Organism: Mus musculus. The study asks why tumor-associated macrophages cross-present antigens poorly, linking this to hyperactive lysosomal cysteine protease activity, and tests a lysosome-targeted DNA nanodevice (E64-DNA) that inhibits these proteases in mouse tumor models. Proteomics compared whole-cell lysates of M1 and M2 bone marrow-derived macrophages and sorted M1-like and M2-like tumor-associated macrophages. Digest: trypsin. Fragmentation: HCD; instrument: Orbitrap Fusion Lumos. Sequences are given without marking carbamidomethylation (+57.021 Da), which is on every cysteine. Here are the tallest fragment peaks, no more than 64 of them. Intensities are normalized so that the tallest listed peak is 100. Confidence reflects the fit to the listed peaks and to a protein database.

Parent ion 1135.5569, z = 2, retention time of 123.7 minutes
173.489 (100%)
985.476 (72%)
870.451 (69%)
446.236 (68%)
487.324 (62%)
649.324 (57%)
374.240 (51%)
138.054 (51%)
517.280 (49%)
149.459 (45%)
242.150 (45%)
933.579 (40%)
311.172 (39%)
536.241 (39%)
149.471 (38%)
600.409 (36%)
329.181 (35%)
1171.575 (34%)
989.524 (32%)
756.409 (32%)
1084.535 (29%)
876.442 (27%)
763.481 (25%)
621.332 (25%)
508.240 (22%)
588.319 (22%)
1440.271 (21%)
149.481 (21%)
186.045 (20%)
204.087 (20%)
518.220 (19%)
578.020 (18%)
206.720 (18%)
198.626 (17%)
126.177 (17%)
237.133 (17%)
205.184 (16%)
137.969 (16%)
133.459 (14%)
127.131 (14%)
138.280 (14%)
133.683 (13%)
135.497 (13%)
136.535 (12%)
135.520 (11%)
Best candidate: IQSLGLGEDWSVDGGPAAAGGGQK
Est. probability: 0.90
Elemental formula: C97H152N28O35
Matched intensity: 34%
Order taken from the database: I1-Q2, L4-W10, P16-A17, G20-K24
Annotated peaks: 242.150 [b2], 311.172 [b3-H2O], 329.181 [b3], 446.236 [y5], 517.280 [y6], 588.319 [y7], 756.409 [y9], 870.451 [y11], 985.476 [y12], 1084.535 [y13], 1171.575 [y14]